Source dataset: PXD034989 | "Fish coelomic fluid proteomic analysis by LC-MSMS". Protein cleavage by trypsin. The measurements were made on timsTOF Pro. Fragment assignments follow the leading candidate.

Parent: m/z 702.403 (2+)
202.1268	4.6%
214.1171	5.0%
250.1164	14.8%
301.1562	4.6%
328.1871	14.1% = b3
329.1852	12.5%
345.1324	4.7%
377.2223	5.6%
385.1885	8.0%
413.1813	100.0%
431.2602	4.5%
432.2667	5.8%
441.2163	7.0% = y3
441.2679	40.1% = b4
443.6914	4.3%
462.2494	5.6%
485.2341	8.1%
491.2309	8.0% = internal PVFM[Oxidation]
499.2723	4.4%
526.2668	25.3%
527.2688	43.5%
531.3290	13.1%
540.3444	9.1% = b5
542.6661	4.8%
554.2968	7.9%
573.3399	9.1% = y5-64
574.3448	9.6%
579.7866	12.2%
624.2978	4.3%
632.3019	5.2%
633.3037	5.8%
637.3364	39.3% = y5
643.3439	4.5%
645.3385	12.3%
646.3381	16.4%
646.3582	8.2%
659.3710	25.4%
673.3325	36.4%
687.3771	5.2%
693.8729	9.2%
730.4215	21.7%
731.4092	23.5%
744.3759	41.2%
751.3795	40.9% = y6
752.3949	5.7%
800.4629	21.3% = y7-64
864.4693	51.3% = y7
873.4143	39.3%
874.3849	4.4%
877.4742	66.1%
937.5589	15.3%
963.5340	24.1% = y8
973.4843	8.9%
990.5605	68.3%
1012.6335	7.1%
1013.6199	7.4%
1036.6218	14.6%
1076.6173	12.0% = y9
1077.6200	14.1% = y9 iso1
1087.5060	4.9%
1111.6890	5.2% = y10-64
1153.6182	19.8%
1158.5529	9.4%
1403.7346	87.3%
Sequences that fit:
1. DLVLVLNPVFM[Oxidation]K (prob. 0.99)
Chemical formula: C66H110N14O17S | Calculated mass: 1402.7894 Da | Backbone bonds with an ion: 6 of 11